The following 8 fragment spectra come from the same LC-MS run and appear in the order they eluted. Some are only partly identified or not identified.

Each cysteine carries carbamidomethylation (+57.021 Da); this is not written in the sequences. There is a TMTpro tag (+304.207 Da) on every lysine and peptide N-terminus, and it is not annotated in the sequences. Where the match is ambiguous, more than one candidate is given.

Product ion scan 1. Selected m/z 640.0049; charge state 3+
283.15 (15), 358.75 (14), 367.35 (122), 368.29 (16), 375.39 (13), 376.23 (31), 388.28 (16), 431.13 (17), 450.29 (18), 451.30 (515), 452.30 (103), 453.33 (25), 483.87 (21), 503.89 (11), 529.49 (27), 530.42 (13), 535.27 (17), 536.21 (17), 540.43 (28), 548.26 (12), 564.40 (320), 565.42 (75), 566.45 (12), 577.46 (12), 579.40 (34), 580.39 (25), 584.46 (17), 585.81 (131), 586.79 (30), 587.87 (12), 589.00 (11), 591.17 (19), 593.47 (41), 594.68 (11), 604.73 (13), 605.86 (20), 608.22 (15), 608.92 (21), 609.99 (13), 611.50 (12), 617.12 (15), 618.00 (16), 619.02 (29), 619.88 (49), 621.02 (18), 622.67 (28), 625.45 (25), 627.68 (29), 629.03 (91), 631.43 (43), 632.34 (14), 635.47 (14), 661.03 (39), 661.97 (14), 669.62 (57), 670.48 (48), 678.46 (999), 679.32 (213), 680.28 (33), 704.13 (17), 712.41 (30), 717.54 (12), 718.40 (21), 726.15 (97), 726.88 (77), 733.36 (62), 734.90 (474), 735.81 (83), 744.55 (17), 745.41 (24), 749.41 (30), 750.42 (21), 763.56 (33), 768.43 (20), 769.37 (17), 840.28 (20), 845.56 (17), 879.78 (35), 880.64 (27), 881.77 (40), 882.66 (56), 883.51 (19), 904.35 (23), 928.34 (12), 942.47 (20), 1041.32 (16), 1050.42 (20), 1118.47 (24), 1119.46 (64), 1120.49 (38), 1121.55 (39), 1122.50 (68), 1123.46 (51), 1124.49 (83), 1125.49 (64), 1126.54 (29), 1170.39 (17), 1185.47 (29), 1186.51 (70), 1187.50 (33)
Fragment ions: 451.30 y1 +K, 733.36 y4 +PGQ, 367.35 y4²⁺, 726.15 y10²⁺, 768.43 b4, 1185.47 b7 +CEQ, 593.47 b7²⁺, 452.30 y1 iso1
Peptide matches:
#1 YQTACEQPGQK (prob. 0.90)
Formula: C70[13C]14H134N18[15N]4O26S | Calculated monoisotopic mass: 1916.9911 Da | Share of listed intensity explained: 18% | Bonds covered: 4 of 10 | Species: Homo sapiens | Measured neutral mass: 1916.993 Da | Stretches of unproven order: Q2-A4, C5-Q7, P8-Q10

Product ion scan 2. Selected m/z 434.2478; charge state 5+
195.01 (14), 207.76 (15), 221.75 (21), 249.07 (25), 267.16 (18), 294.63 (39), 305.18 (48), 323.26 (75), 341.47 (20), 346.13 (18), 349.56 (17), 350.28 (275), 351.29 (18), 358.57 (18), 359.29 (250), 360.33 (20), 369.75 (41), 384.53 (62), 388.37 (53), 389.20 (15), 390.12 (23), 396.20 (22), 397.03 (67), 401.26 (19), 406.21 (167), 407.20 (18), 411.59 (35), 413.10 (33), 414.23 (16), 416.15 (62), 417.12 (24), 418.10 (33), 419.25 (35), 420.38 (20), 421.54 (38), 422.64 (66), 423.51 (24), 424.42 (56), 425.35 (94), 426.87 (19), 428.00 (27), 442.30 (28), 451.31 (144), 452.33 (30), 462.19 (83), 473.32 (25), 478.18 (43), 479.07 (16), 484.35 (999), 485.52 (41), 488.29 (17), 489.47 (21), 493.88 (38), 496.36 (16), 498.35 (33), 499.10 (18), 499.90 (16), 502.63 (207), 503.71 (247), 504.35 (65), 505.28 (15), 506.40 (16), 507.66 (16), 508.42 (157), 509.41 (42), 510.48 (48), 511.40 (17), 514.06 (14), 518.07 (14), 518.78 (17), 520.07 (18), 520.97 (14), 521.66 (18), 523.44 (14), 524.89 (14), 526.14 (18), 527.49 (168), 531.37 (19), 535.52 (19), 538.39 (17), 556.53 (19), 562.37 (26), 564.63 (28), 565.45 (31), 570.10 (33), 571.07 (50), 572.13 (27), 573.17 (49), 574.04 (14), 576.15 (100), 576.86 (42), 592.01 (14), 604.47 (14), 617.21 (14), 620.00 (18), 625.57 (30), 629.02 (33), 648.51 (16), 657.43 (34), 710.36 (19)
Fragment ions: no assignments
Peptide matches: no confident match
Measured neutral mass: 2166.203 Da

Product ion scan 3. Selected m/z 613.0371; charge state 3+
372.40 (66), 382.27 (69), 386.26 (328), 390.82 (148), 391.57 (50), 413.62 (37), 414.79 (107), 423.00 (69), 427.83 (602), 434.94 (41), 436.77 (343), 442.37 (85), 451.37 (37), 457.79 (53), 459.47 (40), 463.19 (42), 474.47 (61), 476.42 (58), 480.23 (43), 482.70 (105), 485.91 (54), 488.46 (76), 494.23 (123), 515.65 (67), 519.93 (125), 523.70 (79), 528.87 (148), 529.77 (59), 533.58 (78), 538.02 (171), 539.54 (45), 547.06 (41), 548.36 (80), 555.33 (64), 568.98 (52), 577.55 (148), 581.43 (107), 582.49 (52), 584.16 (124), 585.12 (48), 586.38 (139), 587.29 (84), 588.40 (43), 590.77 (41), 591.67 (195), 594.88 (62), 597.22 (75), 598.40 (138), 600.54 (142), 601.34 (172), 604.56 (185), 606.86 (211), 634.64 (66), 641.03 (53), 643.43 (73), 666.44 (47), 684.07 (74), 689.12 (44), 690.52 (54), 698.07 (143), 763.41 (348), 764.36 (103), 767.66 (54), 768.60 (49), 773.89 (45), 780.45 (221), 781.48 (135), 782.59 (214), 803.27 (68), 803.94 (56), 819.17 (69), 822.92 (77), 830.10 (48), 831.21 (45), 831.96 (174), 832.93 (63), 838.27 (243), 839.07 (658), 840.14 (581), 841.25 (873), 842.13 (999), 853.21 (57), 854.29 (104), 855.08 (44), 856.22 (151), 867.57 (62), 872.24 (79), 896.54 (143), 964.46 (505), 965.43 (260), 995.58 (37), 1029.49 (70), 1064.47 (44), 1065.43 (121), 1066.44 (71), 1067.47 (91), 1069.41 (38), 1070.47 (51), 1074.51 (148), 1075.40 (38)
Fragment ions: no assignments
Peptide matches: none found
Measured neutral mass: 1836.089 Da

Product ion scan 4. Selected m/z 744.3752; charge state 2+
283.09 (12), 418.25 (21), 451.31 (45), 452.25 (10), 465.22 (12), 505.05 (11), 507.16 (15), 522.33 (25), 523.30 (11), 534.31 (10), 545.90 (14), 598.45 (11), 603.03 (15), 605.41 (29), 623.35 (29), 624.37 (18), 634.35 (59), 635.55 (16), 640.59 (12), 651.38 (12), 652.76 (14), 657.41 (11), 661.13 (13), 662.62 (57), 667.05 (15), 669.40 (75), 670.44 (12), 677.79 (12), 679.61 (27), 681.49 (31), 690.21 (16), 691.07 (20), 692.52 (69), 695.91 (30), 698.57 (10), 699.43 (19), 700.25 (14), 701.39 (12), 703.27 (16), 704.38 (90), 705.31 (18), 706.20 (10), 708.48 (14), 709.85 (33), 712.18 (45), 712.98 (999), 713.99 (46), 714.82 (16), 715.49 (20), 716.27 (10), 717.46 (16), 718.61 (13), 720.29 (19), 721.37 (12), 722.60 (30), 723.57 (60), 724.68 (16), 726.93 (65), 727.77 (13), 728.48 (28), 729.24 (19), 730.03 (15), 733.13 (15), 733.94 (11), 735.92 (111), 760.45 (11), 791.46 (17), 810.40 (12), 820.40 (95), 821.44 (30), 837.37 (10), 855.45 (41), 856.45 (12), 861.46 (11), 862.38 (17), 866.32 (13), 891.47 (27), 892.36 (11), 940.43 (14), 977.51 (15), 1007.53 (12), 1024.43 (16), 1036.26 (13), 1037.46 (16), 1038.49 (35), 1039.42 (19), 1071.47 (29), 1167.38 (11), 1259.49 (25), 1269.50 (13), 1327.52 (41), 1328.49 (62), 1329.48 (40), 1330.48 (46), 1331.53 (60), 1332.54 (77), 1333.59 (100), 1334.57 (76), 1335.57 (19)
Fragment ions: no assignments
Peptide matches: unassigned
Measured neutral mass: 1486.736 Da

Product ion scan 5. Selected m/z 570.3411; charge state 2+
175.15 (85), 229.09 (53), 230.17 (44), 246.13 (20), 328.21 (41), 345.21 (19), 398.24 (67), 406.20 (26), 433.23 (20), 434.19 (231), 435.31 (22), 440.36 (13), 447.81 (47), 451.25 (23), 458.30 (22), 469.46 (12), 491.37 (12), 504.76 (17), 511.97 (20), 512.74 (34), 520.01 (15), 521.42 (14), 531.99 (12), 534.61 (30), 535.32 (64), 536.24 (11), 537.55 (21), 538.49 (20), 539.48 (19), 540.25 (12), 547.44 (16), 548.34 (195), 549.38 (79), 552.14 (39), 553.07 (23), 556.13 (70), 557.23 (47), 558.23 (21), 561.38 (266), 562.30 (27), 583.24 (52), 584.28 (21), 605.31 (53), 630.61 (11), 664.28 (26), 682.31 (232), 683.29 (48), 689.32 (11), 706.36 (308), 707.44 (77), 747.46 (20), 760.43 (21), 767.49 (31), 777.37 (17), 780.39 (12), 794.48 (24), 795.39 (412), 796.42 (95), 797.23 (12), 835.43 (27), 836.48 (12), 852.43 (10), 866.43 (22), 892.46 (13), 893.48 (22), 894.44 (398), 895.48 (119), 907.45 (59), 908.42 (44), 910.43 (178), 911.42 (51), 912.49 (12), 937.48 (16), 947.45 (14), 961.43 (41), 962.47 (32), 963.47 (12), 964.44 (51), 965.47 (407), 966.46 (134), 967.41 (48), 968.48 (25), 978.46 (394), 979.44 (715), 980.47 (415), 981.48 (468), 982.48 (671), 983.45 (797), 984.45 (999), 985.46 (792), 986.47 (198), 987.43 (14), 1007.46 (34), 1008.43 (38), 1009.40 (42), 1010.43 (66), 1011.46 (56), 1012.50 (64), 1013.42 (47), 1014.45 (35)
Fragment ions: 175.15 y1 +R, 246.13 y2 +A, 345.21 y3 +V, 458.30 y4 +L, 605.31 y5 +F, 706.36 y6 +T, 434.19 b1 +E, 535.32 b2 +T, 682.31 b3 +F, 795.39 b4 +L, 894.44 b5 +V, 965.47 b6 +A, 229.09 y2-NH3, 328.21 y3-NH3, 664.28 b3-H2O, 406.20 a1, 866.43 a5, 561.38 p-H2O²⁺, 435.31 b1 iso1, 536.24 b2 iso1, 683.29 b3 iso1, 707.44 y6 iso1, 796.42 b4 iso1, 895.48 b5 iso1, 966.46 b6 iso1
Peptide matches:
#1 ETFLVAR (prob. 0.99)
Formula: C46[13C]7H87N11[15N]2O14 | Calculated monoisotopic mass: 1138.6671 Da | Share of listed intensity explained: 29% | Bonds covered: 6 of 6 | Species: Homo sapiens | Measured neutral mass: 1138.668 Da | Stretches of unproven order: none

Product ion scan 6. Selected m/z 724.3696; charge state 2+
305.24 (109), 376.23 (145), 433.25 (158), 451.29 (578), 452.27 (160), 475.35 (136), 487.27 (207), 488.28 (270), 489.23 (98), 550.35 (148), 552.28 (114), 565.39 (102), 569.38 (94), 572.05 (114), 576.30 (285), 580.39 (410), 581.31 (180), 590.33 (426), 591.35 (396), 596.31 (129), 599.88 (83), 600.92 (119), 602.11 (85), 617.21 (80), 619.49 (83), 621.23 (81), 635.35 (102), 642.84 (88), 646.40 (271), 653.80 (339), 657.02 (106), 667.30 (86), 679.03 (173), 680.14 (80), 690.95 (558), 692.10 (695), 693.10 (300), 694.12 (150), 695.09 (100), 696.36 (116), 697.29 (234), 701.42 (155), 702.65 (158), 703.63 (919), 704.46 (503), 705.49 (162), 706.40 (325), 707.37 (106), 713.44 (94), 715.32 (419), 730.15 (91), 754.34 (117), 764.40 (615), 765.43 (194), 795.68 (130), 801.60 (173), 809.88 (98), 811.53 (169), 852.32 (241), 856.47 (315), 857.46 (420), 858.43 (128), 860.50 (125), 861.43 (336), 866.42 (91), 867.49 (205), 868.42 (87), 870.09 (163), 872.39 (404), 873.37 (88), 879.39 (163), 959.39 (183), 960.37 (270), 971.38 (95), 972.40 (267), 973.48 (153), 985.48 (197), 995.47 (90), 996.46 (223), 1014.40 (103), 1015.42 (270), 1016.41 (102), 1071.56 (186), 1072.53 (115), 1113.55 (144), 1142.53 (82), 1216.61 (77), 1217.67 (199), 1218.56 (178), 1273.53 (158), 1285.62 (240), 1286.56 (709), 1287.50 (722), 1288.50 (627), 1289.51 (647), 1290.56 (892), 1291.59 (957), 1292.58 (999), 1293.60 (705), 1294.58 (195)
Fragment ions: 576.30 y4, 852.32 y6 +FE, 1015.42 y7 +Y, 433.25 b1 +Q, 596.31 b2 +Y, 872.39 b4 +FE, 985.48 b5 +L, 1113.55 b6 +Q, 1273.53 b7 +C, 873.37 b4 iso1, 1016.41 y7 iso1
Peptide matches:
#1 QYFELQCR (prob. 0.90)
Formula: C58[13C]7H99N15[15N]2O18S | Calculated monoisotopic mass: 1446.7250 Da | Share of listed intensity explained: 9% | Bonds covered: 6 of 7 | Species: Homo sapiens | Measured neutral mass: 1446.725 Da | Stretches of unproven order: F3-E4

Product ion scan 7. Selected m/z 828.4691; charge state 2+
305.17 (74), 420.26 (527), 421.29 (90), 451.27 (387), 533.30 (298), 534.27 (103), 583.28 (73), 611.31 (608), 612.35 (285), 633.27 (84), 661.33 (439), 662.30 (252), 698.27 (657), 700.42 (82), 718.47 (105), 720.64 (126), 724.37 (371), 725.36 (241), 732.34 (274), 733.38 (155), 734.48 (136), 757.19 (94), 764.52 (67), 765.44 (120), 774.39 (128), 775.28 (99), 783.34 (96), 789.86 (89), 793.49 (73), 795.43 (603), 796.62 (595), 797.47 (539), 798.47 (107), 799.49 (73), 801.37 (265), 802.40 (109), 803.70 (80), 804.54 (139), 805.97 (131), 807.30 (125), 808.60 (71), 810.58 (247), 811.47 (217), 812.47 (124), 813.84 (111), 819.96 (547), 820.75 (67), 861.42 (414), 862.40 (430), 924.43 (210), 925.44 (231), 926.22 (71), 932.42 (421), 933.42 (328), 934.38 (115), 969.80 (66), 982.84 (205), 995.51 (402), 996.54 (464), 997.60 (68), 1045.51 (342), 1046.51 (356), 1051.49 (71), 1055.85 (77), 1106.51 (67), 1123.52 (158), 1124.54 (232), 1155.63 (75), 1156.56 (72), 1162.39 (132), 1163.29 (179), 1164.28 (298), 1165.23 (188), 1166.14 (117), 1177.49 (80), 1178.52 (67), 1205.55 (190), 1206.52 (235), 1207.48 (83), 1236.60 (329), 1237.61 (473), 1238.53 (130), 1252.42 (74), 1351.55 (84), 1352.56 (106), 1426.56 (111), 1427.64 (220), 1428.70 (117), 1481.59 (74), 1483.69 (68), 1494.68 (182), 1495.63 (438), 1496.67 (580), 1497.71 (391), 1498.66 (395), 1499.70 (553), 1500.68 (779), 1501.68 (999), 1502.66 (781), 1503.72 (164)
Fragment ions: 451.27 y1 +K, 611.31 y2 +C, 724.37 y3 +L, 795.43 y4 +A, 924.43 y5 +E, 995.51 y6 +A, 1123.52 y7 +Q, 1236.60 y8 +L, 420.26 b1 +D, 533.30 b2 +L, 661.33 b3 +Q, 732.34 b4 +A, 861.42 b5 +E, 932.42 b6 +A, 1045.51 b7 +L, 1205.55 b8 +C, 1106.51 y7-NH3, 633.27 a3, 1177.49 a8, 421.29 b1 iso1, 534.27 b2 iso1, 612.35 y2 iso1, 733.38 b4 iso1
Peptide matches:
#1 DLQAEALCK (prob. 0.99)
Formula: C59[13C]14H124N14[15N]4O22S | Calculated monoisotopic mass: 1654.9209 Da | Share of listed intensity explained: 29% | Bonds covered: 8 of 8 | Species: Homo sapiens | Measured neutral mass: 1654.924 Da | Stretches of unproven order: none

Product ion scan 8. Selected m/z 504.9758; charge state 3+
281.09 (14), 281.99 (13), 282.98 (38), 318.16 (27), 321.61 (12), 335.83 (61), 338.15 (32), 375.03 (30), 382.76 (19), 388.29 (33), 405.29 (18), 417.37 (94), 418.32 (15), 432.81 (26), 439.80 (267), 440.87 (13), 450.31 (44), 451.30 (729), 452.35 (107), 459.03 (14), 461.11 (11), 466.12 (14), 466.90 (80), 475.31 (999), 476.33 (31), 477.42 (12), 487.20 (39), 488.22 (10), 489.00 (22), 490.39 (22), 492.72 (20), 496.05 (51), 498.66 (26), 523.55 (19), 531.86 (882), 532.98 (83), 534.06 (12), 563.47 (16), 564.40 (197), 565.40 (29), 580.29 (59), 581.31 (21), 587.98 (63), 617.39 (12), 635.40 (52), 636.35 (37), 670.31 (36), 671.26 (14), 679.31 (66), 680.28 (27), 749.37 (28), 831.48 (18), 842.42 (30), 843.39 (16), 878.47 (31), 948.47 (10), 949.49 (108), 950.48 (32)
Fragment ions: 451.30 y1 +K, 564.40 y2 +L, 635.40 y3 +A, 318.16 y3²⁺, 749.37 b4, 878.47 b5 +E, 949.49 b6 +A, 475.31 b6²⁺, 531.86 b7²⁺ +L, 452.35 y1 iso1, 565.40 y2 iso1, 950.48 b6 iso1
Peptide matches:
#1 TTELEALK (prob. 0.85)
Formula: C55[13C]14H119N11[15N]4O21 | Calculated monoisotopic mass: 1511.9056 Da | Share of listed intensity explained: 67% | Bonds covered: 4 of 7 | Species: Homo sapiens | Measured neutral mass: 1511.906 Da | Stretches of unproven order: T1-L4

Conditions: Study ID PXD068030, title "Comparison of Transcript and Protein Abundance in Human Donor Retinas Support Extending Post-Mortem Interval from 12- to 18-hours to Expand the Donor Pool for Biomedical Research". The sample analysed here came from Homo sapiens. Sample details: material: retina (macular punch inferior to fovea); mixed in multiplex: post-mortem interval 12 h and 18 h, 7 donors; fraction: high pH fraction 23% acetonitrile. Digestion was done with trypsin. Fragmentation by CID; spectra measured on Orbitrap Eclipse. The fragment scans are low resolution (about ±0.5 m/z).